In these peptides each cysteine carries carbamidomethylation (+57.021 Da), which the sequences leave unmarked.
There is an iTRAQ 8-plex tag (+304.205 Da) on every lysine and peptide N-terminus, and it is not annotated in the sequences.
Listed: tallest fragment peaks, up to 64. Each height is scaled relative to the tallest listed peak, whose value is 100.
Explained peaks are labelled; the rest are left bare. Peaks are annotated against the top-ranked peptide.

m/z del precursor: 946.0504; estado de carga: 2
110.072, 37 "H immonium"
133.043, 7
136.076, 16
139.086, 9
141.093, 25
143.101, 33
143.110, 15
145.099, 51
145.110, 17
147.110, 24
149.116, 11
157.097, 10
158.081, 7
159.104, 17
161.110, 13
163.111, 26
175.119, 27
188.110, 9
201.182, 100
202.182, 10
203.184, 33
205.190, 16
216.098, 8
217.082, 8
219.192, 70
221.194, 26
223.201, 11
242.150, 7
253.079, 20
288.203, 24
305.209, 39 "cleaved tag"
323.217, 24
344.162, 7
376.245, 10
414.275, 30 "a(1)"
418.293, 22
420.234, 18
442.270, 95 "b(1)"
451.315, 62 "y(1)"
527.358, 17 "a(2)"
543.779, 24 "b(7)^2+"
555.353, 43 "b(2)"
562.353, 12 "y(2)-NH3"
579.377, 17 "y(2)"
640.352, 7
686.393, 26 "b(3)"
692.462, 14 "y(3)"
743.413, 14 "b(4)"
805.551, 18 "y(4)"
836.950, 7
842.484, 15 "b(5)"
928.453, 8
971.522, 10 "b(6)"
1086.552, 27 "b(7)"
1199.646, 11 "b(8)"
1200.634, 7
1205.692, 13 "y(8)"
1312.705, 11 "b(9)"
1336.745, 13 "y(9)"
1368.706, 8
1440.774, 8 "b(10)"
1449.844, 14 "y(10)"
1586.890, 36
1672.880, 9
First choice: HLMGVEDLLQK
How sure: almost certain
Elemental formula: C70[13C]14H143N21[15N]2O23S
Monoisotopic mass: 1890.0858 Da
Precursor mass error: +0.2 ppm
Share of listed intensity explained: 41%
Backbone bonds with an ion: 10 of 10
Source protein: Spectrin beta chain (C7M84_024728, A0A423U089)
Position in protein: 552-562
Species: Penaeus vannamei

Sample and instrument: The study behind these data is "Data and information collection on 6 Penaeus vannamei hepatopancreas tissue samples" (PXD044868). The sample is from Penaeus vannamei. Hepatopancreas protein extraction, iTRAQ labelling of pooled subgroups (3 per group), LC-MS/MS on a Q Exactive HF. Conditions of this sample: material: hepatopancreas; treatment: white spot syndrome virus infection; time: 12 h post infection. The proteins were cleaved with trypsin. Note that the instrument was Q Exactive HF.